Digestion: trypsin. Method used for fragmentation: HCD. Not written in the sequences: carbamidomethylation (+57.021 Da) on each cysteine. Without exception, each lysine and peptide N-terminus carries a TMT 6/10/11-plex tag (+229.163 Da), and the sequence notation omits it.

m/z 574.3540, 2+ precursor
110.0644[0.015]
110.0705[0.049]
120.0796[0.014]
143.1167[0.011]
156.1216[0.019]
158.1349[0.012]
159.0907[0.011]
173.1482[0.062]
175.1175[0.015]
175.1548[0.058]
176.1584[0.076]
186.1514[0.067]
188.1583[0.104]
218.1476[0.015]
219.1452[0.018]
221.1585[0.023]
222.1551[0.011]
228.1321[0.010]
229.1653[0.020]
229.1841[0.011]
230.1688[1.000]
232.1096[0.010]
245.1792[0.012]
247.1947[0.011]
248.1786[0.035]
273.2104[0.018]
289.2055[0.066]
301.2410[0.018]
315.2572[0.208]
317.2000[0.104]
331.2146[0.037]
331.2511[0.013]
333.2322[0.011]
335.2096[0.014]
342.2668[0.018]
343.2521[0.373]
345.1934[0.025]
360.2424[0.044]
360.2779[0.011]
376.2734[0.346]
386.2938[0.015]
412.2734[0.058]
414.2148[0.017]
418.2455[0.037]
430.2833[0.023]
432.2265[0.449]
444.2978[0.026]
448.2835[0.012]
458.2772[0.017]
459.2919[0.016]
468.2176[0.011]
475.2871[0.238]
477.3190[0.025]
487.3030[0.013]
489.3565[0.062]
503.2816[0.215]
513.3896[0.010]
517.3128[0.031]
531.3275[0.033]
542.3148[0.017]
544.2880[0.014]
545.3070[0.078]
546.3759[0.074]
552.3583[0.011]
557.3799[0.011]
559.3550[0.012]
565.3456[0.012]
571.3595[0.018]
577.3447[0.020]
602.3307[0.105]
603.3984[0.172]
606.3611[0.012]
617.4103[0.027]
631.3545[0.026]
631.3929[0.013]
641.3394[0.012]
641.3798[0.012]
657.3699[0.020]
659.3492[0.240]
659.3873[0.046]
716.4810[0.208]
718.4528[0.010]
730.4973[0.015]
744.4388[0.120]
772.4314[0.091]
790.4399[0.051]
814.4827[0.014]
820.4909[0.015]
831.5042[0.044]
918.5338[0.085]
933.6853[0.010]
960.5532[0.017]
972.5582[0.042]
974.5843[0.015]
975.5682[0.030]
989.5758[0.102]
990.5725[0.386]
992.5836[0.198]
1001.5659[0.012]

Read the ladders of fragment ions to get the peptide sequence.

In neutral form, the 2+ precursor at m/z 574.3540 has a mass of 1146.693 Da.

Take water plus a proton (19.018) as the start and read the y series from the C-terminus:
y1 376.2734: +357.2556 = K(+229.16)
y2 489.3565: +113.0831 = L/I
y3 546.3759: +57.0194 = G
y4 603.3984: +57.0225 = G
y5 716.4810: +113.0826 = L/I
y6 831.5042: +115.0232 = D
Gap between the last y ion and the whole peptide (MH+): 316.20 = S with the terminal +229.16

b fragments, read from the N-terminus, starting with one proton (1.007):
b1 317.2000: +316.1927 = S with the terminal +229.16
b2 432.2265: +115.0265 = D
b3 545.3070: +113.0805 = L/I
b4 602.3307: +57.0237 = G
b5 659.3492: +57.0185 = G
b6 772.4314: +113.0822 = L/I
From the final b ion to the whole peptide (MH+ minus water): 357.26 = K(+229.16)

SDLGGIK matches; calculated mass 1146.701 Da. The masses do not tell L from I, so that choice is not read from the ladders.

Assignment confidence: high
Peak annotations: 228.1321 [internal LGG], 230.1688 [intact tag], 289.2055 [a1], 317.2000 [b1], 376.2734 [y1], 414.2148 [b2-H2O], 432.2265 [b2], 489.3565 [y2], 517.3128 [a3], 545.3070 [b3], 546.3759 [y3], 565.3456 [prec-H2O++], 602.3307 [b4], 603.3984 [y4], 631.3545 [a5], 641.3394 [b5-H2O], 659.3492 [b5], 716.4810 [y5], 744.4388 [a6], 772.4314 [b6], 814.4827 [y6-NH3], 831.5042 [y6]